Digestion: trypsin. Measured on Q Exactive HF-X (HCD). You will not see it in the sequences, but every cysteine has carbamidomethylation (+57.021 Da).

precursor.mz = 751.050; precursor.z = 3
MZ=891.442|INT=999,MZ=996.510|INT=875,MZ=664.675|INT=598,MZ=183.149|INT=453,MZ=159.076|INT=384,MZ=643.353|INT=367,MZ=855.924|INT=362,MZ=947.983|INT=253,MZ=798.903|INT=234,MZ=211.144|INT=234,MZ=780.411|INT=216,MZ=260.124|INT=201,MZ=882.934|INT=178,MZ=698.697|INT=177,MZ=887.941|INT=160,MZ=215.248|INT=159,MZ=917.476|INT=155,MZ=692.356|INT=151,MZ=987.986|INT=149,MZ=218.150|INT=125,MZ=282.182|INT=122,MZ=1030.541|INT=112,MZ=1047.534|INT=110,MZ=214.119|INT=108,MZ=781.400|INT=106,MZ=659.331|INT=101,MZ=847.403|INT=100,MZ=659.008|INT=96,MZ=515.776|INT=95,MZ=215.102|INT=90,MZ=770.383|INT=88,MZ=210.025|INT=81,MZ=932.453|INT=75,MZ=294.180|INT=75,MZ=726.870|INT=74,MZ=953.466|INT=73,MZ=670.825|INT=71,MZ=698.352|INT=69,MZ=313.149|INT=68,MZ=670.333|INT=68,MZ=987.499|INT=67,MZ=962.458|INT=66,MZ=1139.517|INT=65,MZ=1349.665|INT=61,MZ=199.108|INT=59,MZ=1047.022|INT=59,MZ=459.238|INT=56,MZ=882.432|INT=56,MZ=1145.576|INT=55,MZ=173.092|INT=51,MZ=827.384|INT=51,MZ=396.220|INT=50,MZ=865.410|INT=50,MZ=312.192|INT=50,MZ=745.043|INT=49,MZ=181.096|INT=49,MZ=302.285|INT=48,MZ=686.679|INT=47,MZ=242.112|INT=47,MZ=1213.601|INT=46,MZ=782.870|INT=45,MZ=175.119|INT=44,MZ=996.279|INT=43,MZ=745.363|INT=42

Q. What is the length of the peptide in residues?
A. The peptide has 22 residues.

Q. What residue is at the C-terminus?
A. That is lysine (K).

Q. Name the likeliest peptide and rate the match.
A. SATPIANGSLGHDIHHPRGDAK, probability 0.99

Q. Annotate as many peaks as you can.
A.
218.150,y2
643.353,y6
780.411,y7
917.476,y8
459.238,y8(2+)
515.776,y9(2+)
1145.576,y10
670.333,y12(2+)
726.870,y13(2+)
798.903,y15(2+)
855.924,y16(2+)
891.442,y17(2+)
947.983,y18(2+)
996.510,y19(2+)
664.675,y19(3+)
159.076,b2
260.124,b3
847.403,y16-NH3(2+)
882.432,y17-H2O(2+)
882.934,y17-NH3(2+)
987.499,y19-H2O(2+)
242.112,b3-H2O
745.043,precursor-H2O(3+)
173.092,internal-AT
181.096,internal-TP-H2O
183.149,internal-PI-CO
199.108,internal-TP
211.144,internal-PI
282.182,internal-PIA
294.180,internal-TPI-H2O
312.192,internal-TPI
396.220,internal-PIAN